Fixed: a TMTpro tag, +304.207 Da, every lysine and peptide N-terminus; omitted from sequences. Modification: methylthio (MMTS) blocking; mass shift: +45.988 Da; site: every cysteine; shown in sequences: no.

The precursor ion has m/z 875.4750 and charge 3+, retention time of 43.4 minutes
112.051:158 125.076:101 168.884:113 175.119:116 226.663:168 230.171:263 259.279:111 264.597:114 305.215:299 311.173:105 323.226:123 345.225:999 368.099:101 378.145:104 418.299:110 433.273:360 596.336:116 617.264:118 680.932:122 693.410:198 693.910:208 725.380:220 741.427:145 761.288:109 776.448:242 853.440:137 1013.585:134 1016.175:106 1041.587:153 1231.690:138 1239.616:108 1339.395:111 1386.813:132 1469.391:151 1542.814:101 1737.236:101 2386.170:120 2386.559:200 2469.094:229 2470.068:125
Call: QYEQISADPDKPLADGIR
ID confidence: probable, 90%
Modifications: only the fixed ones; Elemental formula: C103[13C]14H188N26[15N]4O37; Calculated monoisotopic mass: 2623.4103 Da; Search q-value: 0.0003; Species: Homo sapiens; Peptide ends: one end was not made by the enzyme; Order not fixed by the main ion series: I5-D8, P9-K11, P12-D15, G16-I17
Peak labels:
y3 345.225
b1 433.273
intact tag 305.215
b3 725.380
y10^2 13C 693.910
y10^2 693.410
y7 741.427
b4 853.440
b2 596.336
y1 175.119
b8 1239.616

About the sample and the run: The sample was prepared from Homo sapiens. The sample: strain: LNCaP; material: nuclear lysate. Proteins were cut into peptides with trypsin. Which instrument and fragmentation? Orbitrap Exploris 480 and HCD.